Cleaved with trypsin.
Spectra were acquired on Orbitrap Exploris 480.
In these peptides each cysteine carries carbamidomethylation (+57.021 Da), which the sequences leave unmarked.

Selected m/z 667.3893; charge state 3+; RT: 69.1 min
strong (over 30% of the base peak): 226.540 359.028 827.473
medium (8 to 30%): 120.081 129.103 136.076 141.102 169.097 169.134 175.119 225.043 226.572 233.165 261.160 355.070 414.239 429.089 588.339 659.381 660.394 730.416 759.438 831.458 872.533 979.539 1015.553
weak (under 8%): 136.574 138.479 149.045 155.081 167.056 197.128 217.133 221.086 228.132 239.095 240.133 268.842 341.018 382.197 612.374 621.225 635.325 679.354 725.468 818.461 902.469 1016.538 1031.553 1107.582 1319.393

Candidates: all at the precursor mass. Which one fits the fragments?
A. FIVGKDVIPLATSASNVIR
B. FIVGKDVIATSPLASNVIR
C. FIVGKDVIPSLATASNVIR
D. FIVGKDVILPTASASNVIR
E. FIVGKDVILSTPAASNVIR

Option E: FIVGKDVILSTPAASNVIR. Totals of matched b and y ions: 6 for A, 6 for B, 7 for C, 7 for D and 10 for E.

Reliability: confident, 99%
Peak identities:
immonium F	120.081
internal PA-CO	141.102
internal PA	169.097
y1	175.119
a2	233.165
internal PAA	240.133
b2	261.160
y8++	414.239
y5	588.339
y6	659.381
y7	730.416
b7	759.438
y8	827.473
b8	872.533
y10	1015.553